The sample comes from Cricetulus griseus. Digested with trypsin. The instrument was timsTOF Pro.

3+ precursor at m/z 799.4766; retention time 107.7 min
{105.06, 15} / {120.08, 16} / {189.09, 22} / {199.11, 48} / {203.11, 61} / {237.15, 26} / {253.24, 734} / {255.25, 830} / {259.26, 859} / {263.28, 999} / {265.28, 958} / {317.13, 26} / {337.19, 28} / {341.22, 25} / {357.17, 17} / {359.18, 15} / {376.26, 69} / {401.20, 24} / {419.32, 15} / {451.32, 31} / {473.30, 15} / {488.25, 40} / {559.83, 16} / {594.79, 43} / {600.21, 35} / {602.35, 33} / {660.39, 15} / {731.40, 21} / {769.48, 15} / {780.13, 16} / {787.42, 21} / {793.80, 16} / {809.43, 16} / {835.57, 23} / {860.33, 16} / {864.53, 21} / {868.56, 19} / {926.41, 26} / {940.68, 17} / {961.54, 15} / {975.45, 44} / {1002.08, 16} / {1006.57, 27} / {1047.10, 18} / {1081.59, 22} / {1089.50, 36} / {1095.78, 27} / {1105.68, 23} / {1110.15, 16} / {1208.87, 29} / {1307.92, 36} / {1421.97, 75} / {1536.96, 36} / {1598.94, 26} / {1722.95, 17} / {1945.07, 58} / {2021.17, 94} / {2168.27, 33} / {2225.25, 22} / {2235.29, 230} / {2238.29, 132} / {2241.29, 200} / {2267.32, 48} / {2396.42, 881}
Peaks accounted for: 451.32 is y1 +K[TMTpro]; 1095.78 is y4 +VLK[TMTpro]; 1208.87 is y5 +L; 1307.92 is y6 +V; 1421.97 is y7 +N; 2021.17 is y12; 376.26 is b1 +[TMTpro]-A; 473.30 is b2 +P; 602.35 is b3 +E; 731.40 is b4 +E; 975.45 is b6 +ED; 1089.50 is b7 +N; 1002.08 is y12-H2O++; 793.80 is parent-NH3+++; 2396.42 is parent
Possible sequences:
1. [TMTpro]-APEEEDNVLVLK[TMTpro]K[TMTpro] (90%)
Mods: a TMTpro tag on the N-terminus, a TMTpro tag on K12 and a TMTpro tag on K13; Formula: C89[13C]21H185N19[15N]6O32; Mass error: -2.7 ppm; Explained intensity: 19%; Bond coverage: 9 of 12; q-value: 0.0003; Observed mass: 2395.408 Da; Peptide ends: one end was not made by the enzyme; Order not fixed by the main ion series: E5-D6, V10-K12